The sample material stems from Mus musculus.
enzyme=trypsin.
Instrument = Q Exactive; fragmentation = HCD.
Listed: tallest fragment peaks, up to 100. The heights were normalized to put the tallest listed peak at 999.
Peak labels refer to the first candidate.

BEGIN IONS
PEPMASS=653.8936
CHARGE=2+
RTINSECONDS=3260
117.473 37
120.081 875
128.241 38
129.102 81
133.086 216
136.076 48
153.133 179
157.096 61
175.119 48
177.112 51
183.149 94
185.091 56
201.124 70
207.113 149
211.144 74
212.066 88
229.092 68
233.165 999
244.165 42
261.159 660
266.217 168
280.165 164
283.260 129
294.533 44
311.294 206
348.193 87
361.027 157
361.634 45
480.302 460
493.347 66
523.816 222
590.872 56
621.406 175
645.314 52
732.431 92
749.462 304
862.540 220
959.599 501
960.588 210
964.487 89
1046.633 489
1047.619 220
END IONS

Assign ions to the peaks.
  153.13 y1
  266.22 y2
  493.35 y4
  621.41 y5
  749.46 y6
  862.54 y7
  959.60 y8
  480.30 y8++
  1046.63 y9
  523.82 y9++
  261.16 b2
  348.19 b3
  732.43 y6-NH3
  233.17 a2
  157.10 int(SP-CO)
  183.15 int(PL-CO)
  185.09 int(SP)
  201.12 int(LS)
  211.14 int(PL)
  120.08 Imm-F

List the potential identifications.
FLSPLQQNLLK(+6)
Probability correct: 0.99

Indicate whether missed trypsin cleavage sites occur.
None.

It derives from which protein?
UDP-glucose:glycoprotein glucosyltransferase 1 (Uggt1, Q6P5E4), residues 109 to 119.

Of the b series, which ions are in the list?
b2 and b3.

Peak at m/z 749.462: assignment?
Assignment for m/z 749.462: y6, i.e. the last 6 residues (QQNLLK), charge 1+.